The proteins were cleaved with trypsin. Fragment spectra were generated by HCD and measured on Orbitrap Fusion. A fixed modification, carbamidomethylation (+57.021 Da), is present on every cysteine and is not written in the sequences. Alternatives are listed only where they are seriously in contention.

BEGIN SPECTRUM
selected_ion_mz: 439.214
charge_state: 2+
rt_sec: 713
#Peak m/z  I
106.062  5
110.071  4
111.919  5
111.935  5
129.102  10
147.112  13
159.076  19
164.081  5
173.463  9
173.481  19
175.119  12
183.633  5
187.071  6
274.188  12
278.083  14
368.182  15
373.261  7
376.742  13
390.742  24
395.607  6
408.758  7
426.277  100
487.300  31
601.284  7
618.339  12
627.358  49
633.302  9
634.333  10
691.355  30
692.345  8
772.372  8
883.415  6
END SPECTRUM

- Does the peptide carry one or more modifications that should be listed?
  Modified: yes (oxidation on M4).

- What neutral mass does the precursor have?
  Mass (neutral) 876.413 Da, computed as (m/z − 1.00728) × 2.

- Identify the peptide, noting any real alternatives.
  DAGM(ox)NVVR (almost certain)

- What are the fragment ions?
  a2+ (159.08), y1+ (175.12), b2+ (187.07), y2+ (274.19), y4+ (487.30), y6-CH4SO+ (627.36), y5+ (634.33), y6+ (691.36)

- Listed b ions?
  b2.

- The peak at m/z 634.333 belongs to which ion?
  Ion y5+ is the peak at m/z 634.333: the last 5 residues (MNVVR), charge 1+.

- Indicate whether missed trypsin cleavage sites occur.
  None were missed.

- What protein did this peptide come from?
  Pyruvate kinase (pyk1, B6K173), residues 49 to 56.